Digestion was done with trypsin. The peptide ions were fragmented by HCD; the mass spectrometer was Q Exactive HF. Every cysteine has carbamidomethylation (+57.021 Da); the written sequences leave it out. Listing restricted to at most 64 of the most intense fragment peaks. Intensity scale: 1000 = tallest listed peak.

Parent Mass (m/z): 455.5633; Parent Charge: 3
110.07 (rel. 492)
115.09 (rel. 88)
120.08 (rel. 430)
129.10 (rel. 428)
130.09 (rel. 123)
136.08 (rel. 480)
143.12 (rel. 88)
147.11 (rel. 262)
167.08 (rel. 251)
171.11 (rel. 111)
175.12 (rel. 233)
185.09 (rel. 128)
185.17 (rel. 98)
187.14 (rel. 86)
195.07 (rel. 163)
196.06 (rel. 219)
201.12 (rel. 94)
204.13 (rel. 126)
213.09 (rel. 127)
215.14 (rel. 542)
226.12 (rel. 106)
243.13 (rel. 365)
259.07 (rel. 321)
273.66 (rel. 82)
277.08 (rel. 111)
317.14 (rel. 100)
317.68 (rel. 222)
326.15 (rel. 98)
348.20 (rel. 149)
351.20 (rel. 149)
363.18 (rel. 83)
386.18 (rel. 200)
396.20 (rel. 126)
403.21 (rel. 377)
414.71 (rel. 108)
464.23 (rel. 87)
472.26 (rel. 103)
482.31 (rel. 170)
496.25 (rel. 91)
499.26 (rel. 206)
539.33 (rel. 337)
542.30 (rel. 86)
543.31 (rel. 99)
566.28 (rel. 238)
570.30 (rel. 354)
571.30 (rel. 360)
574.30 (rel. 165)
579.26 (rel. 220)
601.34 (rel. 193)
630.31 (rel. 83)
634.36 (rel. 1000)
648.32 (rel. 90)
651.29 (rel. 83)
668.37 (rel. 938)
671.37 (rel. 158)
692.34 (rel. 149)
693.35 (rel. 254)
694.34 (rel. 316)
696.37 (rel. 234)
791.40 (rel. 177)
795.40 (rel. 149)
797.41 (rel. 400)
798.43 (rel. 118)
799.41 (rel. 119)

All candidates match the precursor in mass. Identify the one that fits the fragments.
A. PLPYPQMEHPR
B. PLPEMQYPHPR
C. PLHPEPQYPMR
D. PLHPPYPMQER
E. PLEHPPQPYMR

PLHPEPQYPMR, candidate C. Matched fragment ions of the b and y series: 2 for A, 2 for B, 9 for C, 3 for D and 7 for E.

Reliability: confident
What each peak is:
175.12 y1
403.21 y3
566.28 y4
694.34 y5
791.40 y6
396.20 y6(2+)
348.20 b3
574.30 b5
799.41 b7
110.07 imm. H
136.08 imm. Y